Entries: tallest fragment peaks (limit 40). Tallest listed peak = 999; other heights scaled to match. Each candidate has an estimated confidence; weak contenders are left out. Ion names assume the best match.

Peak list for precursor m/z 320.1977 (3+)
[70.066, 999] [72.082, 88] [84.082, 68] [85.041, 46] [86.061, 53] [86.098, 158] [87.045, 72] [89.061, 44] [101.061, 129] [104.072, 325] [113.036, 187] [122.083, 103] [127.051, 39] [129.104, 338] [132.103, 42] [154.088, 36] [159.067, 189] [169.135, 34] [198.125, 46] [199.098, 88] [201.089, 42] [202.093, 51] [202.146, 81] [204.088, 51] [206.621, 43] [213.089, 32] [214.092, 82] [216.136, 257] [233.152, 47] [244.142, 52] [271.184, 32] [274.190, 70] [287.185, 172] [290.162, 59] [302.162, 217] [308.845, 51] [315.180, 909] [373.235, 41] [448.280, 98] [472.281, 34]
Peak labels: 132.103 y1, 233.152 y2, 448.280 y4, 244.142 b2, 315.180 b3, 206.621 b4²⁺, 287.185 a3, 198.125 internal SK-H2O, 216.136 internal SK, 70.066 imm(P), 72.082 imm(V), 84.082 imm(K-NH3), 86.098 imm(L/I)
Candidates, best first: {"RSAPVSKTL": "99%"}
Molecular formula: C41H75N13O13
Mass error: +11.0 ppm
Bonds covered: 6 of 8
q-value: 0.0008
Taxon: Homo sapiens
Measured neutral mass: 957.571 Da

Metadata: This sample is of Homo sapiens origin. The sample: strain: HAP1; material: cultured cells; extract: HLA class I immunopeptides (W6/32 immunoprecipitation). Sample preparation did not include digestion with a protease. The spectra come from Q Exactive HF, and fragmentation was by HCD.